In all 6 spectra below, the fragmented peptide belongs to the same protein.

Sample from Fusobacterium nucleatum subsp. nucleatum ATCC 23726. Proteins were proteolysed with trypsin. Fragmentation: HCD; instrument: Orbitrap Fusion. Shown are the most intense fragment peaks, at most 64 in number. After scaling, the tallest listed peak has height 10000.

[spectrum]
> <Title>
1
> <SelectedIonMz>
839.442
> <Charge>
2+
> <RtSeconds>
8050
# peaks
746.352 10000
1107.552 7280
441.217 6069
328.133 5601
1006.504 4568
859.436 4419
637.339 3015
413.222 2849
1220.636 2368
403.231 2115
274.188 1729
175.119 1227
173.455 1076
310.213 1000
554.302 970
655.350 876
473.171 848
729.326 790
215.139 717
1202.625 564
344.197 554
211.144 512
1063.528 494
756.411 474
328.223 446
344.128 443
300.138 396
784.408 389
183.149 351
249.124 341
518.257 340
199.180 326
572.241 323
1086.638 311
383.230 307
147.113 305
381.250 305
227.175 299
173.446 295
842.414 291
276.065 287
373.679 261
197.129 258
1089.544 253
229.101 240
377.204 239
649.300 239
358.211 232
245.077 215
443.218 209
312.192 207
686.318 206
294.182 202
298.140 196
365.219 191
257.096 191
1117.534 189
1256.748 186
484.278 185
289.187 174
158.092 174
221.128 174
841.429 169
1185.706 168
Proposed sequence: C[Carbamidomethyl]LALLTFLPMDEVR
Conf.: 99%
Assigned peaks: 158.092 [y1-NH3], 175.119 [y1], 183.149 [int(LP-CO)], 197.129 [int(LT-H2O)], 199.180 [int(LL-CO)], 211.144 [int(LP)], 215.139 [int(LT)], 221.128 [int(TF-CO)], 227.175 [int(LL)], 229.101 [int(PM)], 245.077 [int(DE)], 249.124 [int(TF)], 274.188 [y2], 310.213 [int(LLT-H2O)], 328.223 [int(LLT)], 344.128 [int(PMD)], 358.211 [int(FLP)], 403.231 [y3], 473.171 [int(PMDE)], 518.257 [y4], 572.241 [int(PMDEV)], 649.300 [y5], 729.326 [y6-NH3], 746.352 [y6], 841.429 [y7-H2O], 842.414 [y7-NH3], 859.436 [y7], 1006.504 [y8], 1089.544 [y9-H2O], 1107.552 [y9], 1202.625 [y10-H2O], 1220.636 [y10]

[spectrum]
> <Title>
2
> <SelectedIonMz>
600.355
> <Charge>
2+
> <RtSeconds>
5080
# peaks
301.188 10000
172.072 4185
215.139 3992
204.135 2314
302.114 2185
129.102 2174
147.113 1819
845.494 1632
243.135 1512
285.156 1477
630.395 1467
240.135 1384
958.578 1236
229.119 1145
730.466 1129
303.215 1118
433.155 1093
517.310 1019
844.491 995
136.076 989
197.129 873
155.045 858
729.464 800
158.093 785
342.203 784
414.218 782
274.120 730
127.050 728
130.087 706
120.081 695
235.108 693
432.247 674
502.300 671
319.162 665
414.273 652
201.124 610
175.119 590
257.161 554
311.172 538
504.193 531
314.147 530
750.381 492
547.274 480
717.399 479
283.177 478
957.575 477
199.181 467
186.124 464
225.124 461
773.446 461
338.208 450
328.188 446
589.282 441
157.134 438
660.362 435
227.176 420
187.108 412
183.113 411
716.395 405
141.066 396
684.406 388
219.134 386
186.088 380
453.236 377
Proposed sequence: ELLDVLVDRK
Conf.: 99%
Assigned peaks: 129.102 [y1-H2O], 130.087 [y1-NH3], 147.113 [y1], 215.139 [a2], 225.124 [b2-H2O], 243.135 [b2], 303.215 [y2], 328.188 [int(LDV)], 338.208 [b3-H2O], 342.203 [int(LLD)], 453.236 [b4-H2O], 517.310 [y4], 630.395 [y5], 729.464 [y6], 844.491 [y7], 957.575 [y8]
Apparently also in the isolation window: NAQLLIDIGDK/2 at m/z 600.33, with 186.088 [b2], 314.147 [b3], 319.162 [y3], 432.247 [y4], 547.274 [y5], 660.362 [y6], 773.446 [y7]

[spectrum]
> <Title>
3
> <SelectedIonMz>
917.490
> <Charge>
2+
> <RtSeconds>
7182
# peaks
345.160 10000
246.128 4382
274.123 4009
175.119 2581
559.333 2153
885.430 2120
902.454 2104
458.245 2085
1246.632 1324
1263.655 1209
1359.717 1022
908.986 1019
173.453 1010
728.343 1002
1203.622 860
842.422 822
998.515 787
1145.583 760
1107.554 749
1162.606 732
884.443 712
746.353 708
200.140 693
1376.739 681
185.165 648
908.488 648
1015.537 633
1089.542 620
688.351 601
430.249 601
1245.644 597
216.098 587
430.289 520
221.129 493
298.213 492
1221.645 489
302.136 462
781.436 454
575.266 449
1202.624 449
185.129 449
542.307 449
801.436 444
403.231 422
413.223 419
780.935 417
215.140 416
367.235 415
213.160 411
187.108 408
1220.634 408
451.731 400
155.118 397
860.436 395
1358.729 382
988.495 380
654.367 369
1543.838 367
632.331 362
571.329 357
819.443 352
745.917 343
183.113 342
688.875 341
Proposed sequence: C[Carbamidomethyl]LALLTFLPMDEVRR
Conf.: 99%
Assigned peaks: 175.119 [y1], 185.129 [int(LA)], 215.140 [int(LT)], 246.128 [a2], 274.123 [b2], 298.213 [int(LAL)], 345.160 [b3], 430.249 [a4], 430.289 [y3], 451.731 [y7++], 458.245 [b4], 542.307 [y4-NH3], 559.333 [y4], 571.329 [b5], 632.331 [y10++], 654.367 [b6-H2O], 688.875 [y11++], 728.343 [int(PMDEVR)], 780.935 [y13++], 781.436 [y13++ isotope], 801.436 [b7-H2O], 819.443 [b7], 884.443 [y7-H2O], 885.430 [y7-NH3], 902.454 [y7], 908.488 [precursor-H2O++], 908.986 [precursor-NH3++], 998.515 [y8-NH3], 1015.537 [y8], 1145.583 [y9-NH3], 1162.606 [y9], 1245.644 [y10-H2O], 1246.632 [y10-NH3], 1263.655 [y10], 1358.729 [y11-H2O], 1359.717 [y11-NH3], 1376.739 [y11], 1543.838 [y13-NH3]

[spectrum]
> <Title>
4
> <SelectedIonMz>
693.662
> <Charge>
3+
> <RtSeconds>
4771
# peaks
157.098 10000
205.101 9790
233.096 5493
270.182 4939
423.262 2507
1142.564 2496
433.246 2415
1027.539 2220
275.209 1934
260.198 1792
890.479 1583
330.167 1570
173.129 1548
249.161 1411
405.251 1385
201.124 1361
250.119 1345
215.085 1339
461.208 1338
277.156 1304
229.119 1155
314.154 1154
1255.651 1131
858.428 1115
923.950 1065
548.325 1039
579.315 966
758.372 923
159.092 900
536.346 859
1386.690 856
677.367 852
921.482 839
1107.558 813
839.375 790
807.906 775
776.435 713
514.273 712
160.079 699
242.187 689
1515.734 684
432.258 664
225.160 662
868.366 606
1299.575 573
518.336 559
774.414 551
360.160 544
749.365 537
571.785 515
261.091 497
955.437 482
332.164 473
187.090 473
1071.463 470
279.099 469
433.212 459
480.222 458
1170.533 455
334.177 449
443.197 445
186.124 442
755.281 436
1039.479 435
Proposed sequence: TMMTVEMIDHNVEC[Carbamidomethyl]IKK
Conf.: 99%
Assigned peaks: 173.129 [int(TV-CO)], 201.124 [int(TV)], 205.101 [a2], 215.085 [b2-H2O], 229.119 [int(VE)], 233.096 [b2], 242.187 [int(IK)], 261.091 [int(EM)], 275.209 [y2], 314.154 [int(MTV-H2O)], 330.167 [int(TVE)], 332.164 [int(MTV)], 360.160 [int(VEM)], 461.208 [int(MTVE)], 480.222 [int(IDHN)], 514.273 [y8++], 548.325 [y4], 571.785 [y9++], 677.367 [y5], 749.365 [y12-H2O++], 758.372 [y12++], 776.435 [y6], 807.906 [y13++], 858.428 [y14++], 890.479 [y7], 923.950 [y15++], 1027.539 [y8], 1142.564 [y9], 1255.651 [y10], 1386.690 [y11], 1515.734 [y12]

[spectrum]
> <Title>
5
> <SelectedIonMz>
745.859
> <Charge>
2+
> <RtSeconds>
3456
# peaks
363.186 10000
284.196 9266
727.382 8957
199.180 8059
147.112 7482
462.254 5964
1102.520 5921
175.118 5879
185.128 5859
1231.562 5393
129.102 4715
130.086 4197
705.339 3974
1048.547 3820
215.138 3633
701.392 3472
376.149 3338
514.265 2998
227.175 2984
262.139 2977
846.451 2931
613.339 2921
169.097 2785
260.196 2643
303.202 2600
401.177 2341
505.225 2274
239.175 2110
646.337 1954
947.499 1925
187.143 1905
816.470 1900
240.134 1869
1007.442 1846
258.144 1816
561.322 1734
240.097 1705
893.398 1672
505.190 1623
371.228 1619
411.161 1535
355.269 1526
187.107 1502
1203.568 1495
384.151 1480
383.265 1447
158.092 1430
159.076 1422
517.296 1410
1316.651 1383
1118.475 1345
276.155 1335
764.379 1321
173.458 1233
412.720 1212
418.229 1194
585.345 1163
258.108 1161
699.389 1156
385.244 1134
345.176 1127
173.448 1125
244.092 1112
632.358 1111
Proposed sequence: LIEQNGMSLNDEK
Conf.: 99%
Assigned peaks: 129.102 [y1-H2O], 130.086 [y1-NH3], 147.112 [y1], 199.180 [a2], 227.175 [b2], 258.144 [y2-H2O], 276.155 [y2], 505.225 [y4], 705.339 [y6], 893.398 [y8], 1007.442 [y9], 1118.475 [y10-NH3]

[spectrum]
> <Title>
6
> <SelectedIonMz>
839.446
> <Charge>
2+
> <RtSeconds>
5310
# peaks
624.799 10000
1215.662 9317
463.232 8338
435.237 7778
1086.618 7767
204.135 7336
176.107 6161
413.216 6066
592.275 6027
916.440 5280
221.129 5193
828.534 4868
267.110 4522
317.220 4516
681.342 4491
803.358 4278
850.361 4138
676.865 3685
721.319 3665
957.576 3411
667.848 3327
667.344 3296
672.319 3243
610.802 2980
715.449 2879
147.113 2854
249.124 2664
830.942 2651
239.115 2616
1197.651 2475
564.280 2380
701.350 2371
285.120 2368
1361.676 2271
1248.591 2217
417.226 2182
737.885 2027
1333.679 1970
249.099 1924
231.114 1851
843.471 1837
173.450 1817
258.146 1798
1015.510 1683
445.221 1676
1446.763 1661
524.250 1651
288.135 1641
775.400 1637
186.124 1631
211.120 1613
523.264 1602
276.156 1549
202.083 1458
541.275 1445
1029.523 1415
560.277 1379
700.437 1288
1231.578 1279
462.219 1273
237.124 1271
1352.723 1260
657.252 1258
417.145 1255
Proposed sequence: [Gln->pyro-Glu]-QLTHEEEIREILGK
Conf.: 99%
Assigned peaks: 147.113 [y1], 186.124 [y2-H2O], 204.135 [y2], 211.120 [int(TH-CO)], 239.115 [int(TH)], 249.099 [int(HE-H2O)], 267.110 [int(HE)], 317.220 [y3], 435.237 [a4], 445.221 [b4-H2O], 463.232 [b4], 560.277 [b9++], 564.280 [a5], 592.275 [b5], 624.799 [b10++], 676.865 [y11++], 681.342 [b11++], 715.449 [y6], 721.319 [b6], 737.885 [b12++], 828.534 [y7], 830.942 [precursor-NH3++], 850.361 [b7], 957.576 [y8], 1086.618 [y9], 1197.651 [y10-H2O], 1215.662 [y10], 1248.591 [b10], 1333.679 [a11], 1352.723 [y11], 1361.676 [b11]

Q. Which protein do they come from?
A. Tyrosine--tRNA ligase (tyrS, Q8RH57).

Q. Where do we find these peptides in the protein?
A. QLTHEEEIREILGK (20-33), TMMTVEMIDHNVECIKK (92-108), CLALLTFLPMDEVR (268-281), CLALLTFLPMDEVRR (268-282), ELLDVLVDRK (345-354), LIEQNGMSLNDEK (365-377).

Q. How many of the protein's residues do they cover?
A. Residues covered: 69; residues in the protein: 406; coverage: 17%.